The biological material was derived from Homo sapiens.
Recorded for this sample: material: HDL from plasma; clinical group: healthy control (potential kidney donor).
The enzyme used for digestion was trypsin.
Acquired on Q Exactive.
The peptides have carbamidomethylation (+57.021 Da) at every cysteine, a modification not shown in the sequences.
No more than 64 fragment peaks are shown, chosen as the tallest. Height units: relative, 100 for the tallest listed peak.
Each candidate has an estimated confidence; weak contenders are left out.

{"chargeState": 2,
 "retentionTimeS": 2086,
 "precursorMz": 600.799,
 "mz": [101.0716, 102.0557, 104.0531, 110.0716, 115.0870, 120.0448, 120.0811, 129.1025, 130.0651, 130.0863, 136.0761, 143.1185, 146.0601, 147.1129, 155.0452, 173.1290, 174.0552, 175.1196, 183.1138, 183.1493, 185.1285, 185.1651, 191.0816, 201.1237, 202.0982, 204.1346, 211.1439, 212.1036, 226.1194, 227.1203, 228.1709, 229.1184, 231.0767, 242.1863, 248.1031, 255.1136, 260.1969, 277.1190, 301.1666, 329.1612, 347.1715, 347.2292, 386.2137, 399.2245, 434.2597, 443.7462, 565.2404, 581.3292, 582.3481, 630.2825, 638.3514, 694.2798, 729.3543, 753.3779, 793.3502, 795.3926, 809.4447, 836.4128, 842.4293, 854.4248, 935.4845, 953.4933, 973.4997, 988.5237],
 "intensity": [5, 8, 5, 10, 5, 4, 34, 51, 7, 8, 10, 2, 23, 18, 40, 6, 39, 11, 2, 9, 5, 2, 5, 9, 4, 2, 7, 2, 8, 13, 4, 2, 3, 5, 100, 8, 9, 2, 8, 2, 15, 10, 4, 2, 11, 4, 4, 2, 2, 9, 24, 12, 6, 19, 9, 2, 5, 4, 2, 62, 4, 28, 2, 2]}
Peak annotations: 147.11 [y1 +K]; 260.20 [y2 +L]; 347.23 [y3 +S]; 434.26 [y4 +S]; 581.33 [y5 +F]; 638.35 [y6 +G]; 753.38 [y7 +D]; 854.42 [y8 +T]; 953.49 [y9 +V]; 248.10 [b2 +GW[Trp->Kynurenin]]; 347.17 [b3 +V]; 129.10 [y1-H2O]; 130.09 [y1-NH3]; 242.19 [y2-H2O]; 836.41 [y8-H2O]; 935.48 [y9-H2O]; 329.16 [b3-H2O]; 173.13 [internal VT-CO]; 183.11 [internal VT-H2O]; 201.12 [internal VT]; 120.08 [immonium F]
Proposed peptide: GW[Trp->Kynurenin]VTDGFSSLK (prob. 90%)
Molecular formula: C54H81N13O18
Monoisotopic mass: 1199.5823 Da
Explained intensity: 57%
Cleavages seen: 9 of 10
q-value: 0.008
Source protein: Apolipoprotein C-III (APOC3, P02656)
Protein's organism: Homo sapiens
Order not fixed by the main ion series: G1-W2